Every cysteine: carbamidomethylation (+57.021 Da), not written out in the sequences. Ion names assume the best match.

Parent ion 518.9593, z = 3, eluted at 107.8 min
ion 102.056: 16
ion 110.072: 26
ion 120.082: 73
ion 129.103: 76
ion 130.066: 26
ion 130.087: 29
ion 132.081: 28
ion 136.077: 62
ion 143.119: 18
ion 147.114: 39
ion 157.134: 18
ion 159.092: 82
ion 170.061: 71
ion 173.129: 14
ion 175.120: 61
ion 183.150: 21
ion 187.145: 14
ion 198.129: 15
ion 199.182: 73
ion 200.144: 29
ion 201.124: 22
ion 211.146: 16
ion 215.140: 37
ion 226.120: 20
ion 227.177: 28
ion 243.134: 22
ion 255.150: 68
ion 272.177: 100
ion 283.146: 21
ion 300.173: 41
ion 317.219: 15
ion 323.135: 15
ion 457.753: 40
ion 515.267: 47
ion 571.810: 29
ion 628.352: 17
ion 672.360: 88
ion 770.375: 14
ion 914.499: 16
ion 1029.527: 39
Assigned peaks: y1 at 147.11 | y3 at 317.22 | y6 at 672.36 | y8 at 914.50 | y8++ at 457.75 | y9 at 1029.53 | y9++ at 515.27 | y10++ at 571.81 | y11++ at 628.35 | b2 at 300.17 | y1-H2O at 129.10 | y1-NH3 at 130.09 | a2 at 272.18 | imm. E at 102.06 | imm. W at 159.09
Rank 1: WLIIN[Deamidated]NKPEEGLK
How sure: 98%
PTMs: deamidation on N5
Formula: C72H115N17O21
Calculated monoisotopic mass: 1553.8453 Da
Share of listed intensity explained: 45%

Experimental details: Organism: Homo sapiens. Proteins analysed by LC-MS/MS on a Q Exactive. Conditions of this sample: method: Q Exactive, LC-MS/MS. The digestion used trypsin. Fragmentation mode: HCD.